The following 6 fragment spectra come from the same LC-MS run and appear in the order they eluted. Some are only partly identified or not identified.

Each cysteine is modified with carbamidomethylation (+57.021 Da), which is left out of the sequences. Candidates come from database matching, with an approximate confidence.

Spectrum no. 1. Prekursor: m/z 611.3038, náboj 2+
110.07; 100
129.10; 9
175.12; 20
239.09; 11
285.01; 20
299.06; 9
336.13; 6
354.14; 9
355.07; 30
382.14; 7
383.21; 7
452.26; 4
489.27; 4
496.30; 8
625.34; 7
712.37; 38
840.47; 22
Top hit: no peptide assigned

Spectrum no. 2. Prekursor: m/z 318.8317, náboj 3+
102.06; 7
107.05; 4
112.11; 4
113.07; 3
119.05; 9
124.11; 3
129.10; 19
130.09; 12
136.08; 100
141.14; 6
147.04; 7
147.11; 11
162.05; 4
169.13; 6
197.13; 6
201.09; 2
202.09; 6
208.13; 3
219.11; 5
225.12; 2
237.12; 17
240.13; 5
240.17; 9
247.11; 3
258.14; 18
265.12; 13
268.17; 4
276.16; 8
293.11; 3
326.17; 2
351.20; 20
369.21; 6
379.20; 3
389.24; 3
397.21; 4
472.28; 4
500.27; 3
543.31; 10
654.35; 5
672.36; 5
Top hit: TYEATLEK (0.95)
Backbone bonds with an ion: 4 of 7
Taxon: Equus caballus
Fragment ions: y1 at 147.11 | y2 at 276.16 | y3 at 389.24 | b2 at 265.12 | y1-H2O at 129.10 | y1-NH3 at 130.09 | y2-H2O at 258.14 | y4-H2O at 472.28 | y5-H2O at 543.31 | y6-H2O at 672.36 | b2-H2O at 247.11 | a2 at 237.12 | EA internal at 201.09 | YE internal at 293.11 | immonium E at 102.06 | immonium Y at 136.08

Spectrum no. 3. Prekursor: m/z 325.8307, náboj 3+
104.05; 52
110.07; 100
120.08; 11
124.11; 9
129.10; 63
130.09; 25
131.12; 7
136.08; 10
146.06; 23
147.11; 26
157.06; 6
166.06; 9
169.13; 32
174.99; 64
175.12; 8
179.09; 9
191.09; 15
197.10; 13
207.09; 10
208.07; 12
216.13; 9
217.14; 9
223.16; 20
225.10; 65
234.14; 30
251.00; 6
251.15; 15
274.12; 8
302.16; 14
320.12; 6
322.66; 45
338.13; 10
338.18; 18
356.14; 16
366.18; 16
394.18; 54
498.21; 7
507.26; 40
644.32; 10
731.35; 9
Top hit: IMSHICSK (0.99)
Backbone bonds with an ion: 6 of 7
Taxon: Equus caballus
Fragment ions: y1 at 147.11 | y2 at 234.14 | y3 at 394.18 | y4 at 507.26 | y5 at 644.32 | y5²⁺ at 322.66 | y6 at 731.35 | y6²⁺ at 366.18 | y1-H2O at 129.10 | y1-NH3 at 130.09 | y2-H2O at 216.13 | a2 at 217.14 | SH-CO internal at 197.10 | SH-H2O internal at 207.09 | HI-CO internal at 223.16 | SH internal at 225.10 | HI internal at 251.15 | IC internal at 274.12 | MSH-H2O internal at 338.13 | SHI internal at 338.18 | MSH internal at 356.14 | SHIC internal at 498.21 | immonium M at 104.05 | immonium H at 110.07

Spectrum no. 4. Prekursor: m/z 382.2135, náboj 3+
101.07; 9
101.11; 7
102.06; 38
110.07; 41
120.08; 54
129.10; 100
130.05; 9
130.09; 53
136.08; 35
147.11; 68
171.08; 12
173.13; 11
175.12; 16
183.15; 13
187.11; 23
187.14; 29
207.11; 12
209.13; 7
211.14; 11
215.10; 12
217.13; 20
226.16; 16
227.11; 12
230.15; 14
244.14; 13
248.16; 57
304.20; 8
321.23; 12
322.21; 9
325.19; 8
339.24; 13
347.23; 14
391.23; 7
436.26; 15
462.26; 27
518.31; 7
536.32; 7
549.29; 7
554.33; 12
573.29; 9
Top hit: KPLNTEDVTK (0.99)
Backbone bonds with an ion: 7 of 9
Taxon: Equus caballus
Fragment ions: y1 at 147.11 | y2 at 248.16 | y3 at 347.23 | y4 at 462.26 | b2 at 226.16 | b3 at 339.24 | b5 at 554.33 | y1-H2O at 129.10 | y1-NH3 at 130.09 | y2-H2O at 230.15 | y5-H2O at 573.29 | b2-NH3 at 209.13 | b3-H2O at 321.23 | b3-NH3 at 322.21 | b4-NH3 at 436.26 | b5-H2O at 536.32 | a1 at 101.11 | PL-CO internal at 183.15 | DV-CO internal at 187.11 | PL internal at 211.14 | DV internal at 215.10 | PLN internal at 325.19 | immonium E at 102.06

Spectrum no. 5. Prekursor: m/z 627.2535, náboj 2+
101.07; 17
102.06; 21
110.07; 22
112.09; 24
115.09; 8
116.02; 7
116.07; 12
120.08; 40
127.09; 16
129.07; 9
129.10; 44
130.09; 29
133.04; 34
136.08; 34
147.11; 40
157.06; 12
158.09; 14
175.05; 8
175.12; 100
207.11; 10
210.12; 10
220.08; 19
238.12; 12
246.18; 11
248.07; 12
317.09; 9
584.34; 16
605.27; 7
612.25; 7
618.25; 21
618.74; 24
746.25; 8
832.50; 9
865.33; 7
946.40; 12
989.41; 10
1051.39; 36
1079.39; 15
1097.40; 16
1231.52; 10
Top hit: unidentified

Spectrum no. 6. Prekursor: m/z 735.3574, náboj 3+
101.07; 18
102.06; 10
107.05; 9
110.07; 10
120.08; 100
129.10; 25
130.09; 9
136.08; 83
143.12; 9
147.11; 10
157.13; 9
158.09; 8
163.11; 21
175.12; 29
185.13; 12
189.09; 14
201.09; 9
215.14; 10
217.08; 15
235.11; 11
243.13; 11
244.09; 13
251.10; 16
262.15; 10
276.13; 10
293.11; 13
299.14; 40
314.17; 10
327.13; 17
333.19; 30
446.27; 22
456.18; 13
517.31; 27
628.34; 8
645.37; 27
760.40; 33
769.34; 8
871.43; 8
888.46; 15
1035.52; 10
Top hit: YYELEALATDFQDQAIASR (0.99)
Backbone bonds with an ion: 12 of 18
Taxon: Equus caballus
Fragment ions: y1 at 175.12 | y2 at 262.15 | y3 at 333.19 | y4 at 446.27 | y5 at 517.31 | y6 at 645.37 | y7 at 760.40 | y8 at 888.46 | y9 at 1035.52 | b2 at 327.13 | b3 at 456.18 | b6 at 769.34 | y1-NH3 at 158.09 | y6-NH3 at 628.34 | y8-NH3 at 871.43 | a2 at 299.14 | AL-CO internal at 157.13 | AL internal at 185.13 | TD-CO internal at 189.09 | EA internal at 201.09 | EL-CO internal at 215.14 | TD internal at 217.08 | EL internal at 243.13 | QD internal at 244.09 | FQ internal at 276.13 | YE internal at 293.11 | LEA internal at 314.17 | immonium Q at 101.07 | immonium E at 102.06 | immonium F at 120.08 | immonium Y at 136.08

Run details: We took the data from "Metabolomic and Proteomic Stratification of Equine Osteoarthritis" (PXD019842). Organism(s): Equus caballus. The sample: material: synovial fluid; extract: native (no depletion). The enzyme used for digestion was trypsin. The experiment used Q Exactive as its mass spectrometer.